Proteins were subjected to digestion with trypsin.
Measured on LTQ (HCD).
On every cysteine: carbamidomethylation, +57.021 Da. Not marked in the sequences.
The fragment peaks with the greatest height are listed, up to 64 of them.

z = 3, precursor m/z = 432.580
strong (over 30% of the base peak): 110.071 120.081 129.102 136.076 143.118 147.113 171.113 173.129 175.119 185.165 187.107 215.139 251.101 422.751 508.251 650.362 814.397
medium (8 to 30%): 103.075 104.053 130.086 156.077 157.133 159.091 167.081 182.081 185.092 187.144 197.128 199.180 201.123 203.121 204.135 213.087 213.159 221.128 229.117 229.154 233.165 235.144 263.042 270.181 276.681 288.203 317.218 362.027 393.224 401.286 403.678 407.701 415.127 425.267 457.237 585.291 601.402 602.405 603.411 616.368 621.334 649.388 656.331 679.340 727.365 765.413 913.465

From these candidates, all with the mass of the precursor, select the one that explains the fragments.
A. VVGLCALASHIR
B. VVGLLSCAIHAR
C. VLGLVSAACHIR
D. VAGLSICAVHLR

C, sequence VLGLVSAACHIR. b and y ions matched in the spectrum: 3 for A, 4 for B, 11 for C and 4 for D.

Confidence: 99%
Explained peaks: immonium H at 110.071; y1 at 175.119; a2 at 185.165; b2 at 213.159; b3 at 270.181; y2 at 288.203; y7(2+) at 407.701; y8(2+) at 457.237; y4 at 585.291; y5 at 656.331; y6 at 727.365; y7 at 814.397; y8 at 913.465